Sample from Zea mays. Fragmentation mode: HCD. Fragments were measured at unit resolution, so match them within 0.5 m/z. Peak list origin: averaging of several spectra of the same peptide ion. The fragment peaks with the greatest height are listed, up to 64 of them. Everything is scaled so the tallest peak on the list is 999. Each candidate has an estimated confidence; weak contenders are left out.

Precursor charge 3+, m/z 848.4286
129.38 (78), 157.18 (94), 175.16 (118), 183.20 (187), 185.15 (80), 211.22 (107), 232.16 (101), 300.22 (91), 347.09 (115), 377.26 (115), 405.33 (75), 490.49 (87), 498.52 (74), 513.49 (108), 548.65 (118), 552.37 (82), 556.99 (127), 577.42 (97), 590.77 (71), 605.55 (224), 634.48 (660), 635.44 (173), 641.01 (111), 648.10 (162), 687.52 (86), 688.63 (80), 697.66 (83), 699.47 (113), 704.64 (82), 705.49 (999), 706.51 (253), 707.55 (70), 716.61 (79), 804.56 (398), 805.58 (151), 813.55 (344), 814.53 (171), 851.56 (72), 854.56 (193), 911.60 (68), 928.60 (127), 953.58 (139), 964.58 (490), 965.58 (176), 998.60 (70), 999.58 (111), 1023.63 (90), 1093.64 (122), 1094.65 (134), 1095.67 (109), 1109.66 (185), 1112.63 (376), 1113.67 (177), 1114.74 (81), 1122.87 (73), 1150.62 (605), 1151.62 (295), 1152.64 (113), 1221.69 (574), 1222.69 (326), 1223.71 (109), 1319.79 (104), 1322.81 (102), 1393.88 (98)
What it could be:
1. LADPGLHFFNPLAGEC(cam)VAGSLTTR, 99%
PTMs: carbamidomethylation on C16 | Matched intensity: 66% | Backbone bonds with an ion: 17 of 23 | Order not fixed by the main ion series: L1-A2, P4-F8
Annotated peaks: 157.18 -> a2 or y1-H2O, 175.16 -> y1, 185.15 -> b2, 300.22 -> b3, 377.26 -> y3, 490.49 -> y4, 556.99 -> b10^2, 577.42 -> y5, 605.55 -> b11^2, 634.48 -> y6, 635.44 -> y6 iso1, 697.66 -> b13^2 or y19^3, 705.49 -> y7, 706.51 -> y7 iso1, 804.56 -> y8, 805.58 -> y8 iso1, 851.56 -> b8, 964.58 -> y9, 965.58 -> y9 iso1, 998.60 -> b9, 1093.64 -> y10, 1094.65 -> b10-H2O, 1112.63 -> b10, 1113.67 -> b10 iso1, 1122.87 -> y21^2, 1150.62 -> y11, 1151.62 -> y11 iso1, 1221.69 -> y12, 1222.69 -> y12 iso1, 1322.81 -> b12, 1393.88 -> b13